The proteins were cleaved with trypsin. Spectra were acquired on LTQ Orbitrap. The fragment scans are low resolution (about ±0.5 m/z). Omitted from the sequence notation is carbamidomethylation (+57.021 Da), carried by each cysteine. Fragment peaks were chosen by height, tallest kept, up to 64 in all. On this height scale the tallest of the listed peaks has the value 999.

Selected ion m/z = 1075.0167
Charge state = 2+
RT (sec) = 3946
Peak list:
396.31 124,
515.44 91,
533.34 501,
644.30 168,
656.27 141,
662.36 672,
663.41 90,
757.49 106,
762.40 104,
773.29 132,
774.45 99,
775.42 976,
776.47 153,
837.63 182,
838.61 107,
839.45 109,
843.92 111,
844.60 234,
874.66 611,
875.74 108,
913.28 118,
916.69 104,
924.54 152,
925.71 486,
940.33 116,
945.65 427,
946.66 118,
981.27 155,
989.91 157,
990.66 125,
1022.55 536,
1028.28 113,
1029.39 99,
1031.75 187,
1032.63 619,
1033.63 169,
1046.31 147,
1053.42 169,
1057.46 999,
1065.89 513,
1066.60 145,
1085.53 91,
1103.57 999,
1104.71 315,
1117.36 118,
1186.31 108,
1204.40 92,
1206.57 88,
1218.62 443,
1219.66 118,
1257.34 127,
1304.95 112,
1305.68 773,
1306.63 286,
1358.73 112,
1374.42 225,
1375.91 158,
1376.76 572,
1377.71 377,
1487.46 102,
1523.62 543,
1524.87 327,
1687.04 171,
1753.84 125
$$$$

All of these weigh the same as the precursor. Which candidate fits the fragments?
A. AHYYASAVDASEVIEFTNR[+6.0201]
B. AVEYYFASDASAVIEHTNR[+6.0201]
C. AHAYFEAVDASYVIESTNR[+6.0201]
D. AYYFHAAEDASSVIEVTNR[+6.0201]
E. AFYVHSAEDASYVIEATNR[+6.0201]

Candidate B, AVEYYFASDASAVIEHTNR[+6.0201]. Matched b and y ion counts: 3 for A, 25 for B, 3 for C, 3 for D and 3 for E.

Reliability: 99%
Fragment matches: 396.31 is y3, 533.34 is y4, 644.30 is y5-H2O or y12-H2O++, 662.36 is y5, 663.41 is y5 13C, 757.49 is y6-H2O, 762.40 is y14++, 773.29 is b6, 775.42 is y6, 776.47 is y6 13C, 843.92 is y15++, 874.66 is y7, 875.74 is y7 13C, 925.71 is y16++, 945.65 is y8, 946.66 is y8 13C, 989.91 is y17++, 1032.63 is y9, 1033.63 is y9 13C, 1065.89 is precursor-H2O++, 1103.57 is y10, 1104.71 is y10 13C, 1218.62 is y11, 1219.66 is y11 13C, 1305.68 is y12, 1306.63 is y12 13C, 1358.73 is y13-H2O, 1376.76 is y13, 1377.71 is y13 13C, 1523.62 is y14, 1753.84 is b16